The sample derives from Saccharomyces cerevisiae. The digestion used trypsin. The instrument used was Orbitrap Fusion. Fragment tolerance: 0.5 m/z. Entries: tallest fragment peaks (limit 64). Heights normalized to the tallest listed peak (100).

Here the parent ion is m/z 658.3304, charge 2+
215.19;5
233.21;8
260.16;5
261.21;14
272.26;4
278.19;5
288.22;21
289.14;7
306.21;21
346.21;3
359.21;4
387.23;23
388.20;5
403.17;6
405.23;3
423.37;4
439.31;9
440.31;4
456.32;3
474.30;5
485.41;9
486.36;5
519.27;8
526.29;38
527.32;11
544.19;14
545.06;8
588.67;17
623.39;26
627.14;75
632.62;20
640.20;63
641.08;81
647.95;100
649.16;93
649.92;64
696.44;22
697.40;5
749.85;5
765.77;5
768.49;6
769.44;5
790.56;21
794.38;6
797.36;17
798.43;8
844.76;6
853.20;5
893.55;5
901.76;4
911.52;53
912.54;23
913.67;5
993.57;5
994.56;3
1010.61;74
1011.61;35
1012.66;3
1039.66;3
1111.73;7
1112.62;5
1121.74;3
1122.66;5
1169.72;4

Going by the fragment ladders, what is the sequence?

The precursor appears at m/z 658.3304 with charge 2+; its neutral mass is 1314.646 Da.

y series, C-terminal residue first, counted from water plus a proton (19.018):
y(n) 439.31: +420.29 = a gap of unknown composition
y(n) 526.29: +86.98 = S
y(n) 696.44: +170.15 = a gap that may be A + V, or G + L/I (this step gives no order)
y(n) 797.36: +100.92 = T
y(n) 911.52: +114.16 = N
y(n) 1010.61: +99.09 = V
y(n) 1111.73: +101.12 = T
From the final y ion to the full peptide (MH+): 203.92 = F with the terminal +57.02

With a proton (1.007) as the starting point, the b ladder from the N-terminus reads:
b(n) 306.21: +305.20 = a gap of unknown composition
b(n) 405.23: +99.02 = V
b(n) 519.27: +114.04 = N
b(n) 790.56: +271.29 = a gap that may be D + R (this step gives no order)
b(n) 1169.72: +379.16 = a gap of unknown composition
From the end of the b ladder to the whole peptide (MH+, less water): 127.92 = K/Q

Joining the ladders at b 1169.72 and y 439.31: 292.37 = a gap that may be E + Y (this step gives no order)

Result: [Carbamidomethyl]-FTVNT<gap 170.15>S<gap 292.37>(K/Q), incomplete where a mass is shown.

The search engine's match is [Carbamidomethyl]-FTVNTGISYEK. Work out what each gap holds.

170.15 Da is GI, whose residues add up to 170.106.
292.37 Da is YE, whose residues add up to 292.106.
Calculated mass 1314.646 Da; observed 1314.646 Da.

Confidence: 0.85
Ion assignments: a(2) (278.19), b(2)-H2O (288.22), b(2) (306.21), b(3)-H2O (387.23), b(3)-H2O isotope (388.20), b(3) (405.23), y(3) (439.31), y(3) isotope (440.31), y(8)^2+ (456.32), b(4) (519.27), y(4) (526.29), y(4) isotope (527.32), y(6) (696.44), y(6) isotope (697.40), b(7) (790.56), y(7) (797.36), y(7) isotope (798.43), y(8)-H2O (893.55), y(8) (911.52), y(8) isotope (912.54), y(9)-NH3 (993.57), y(9)-NH3 isotope (994.56), y(9) (1010.61), y(9) isotope (1011.61), y(10) (1111.73), y(10) isotope (1112.62), b(10) (1169.72)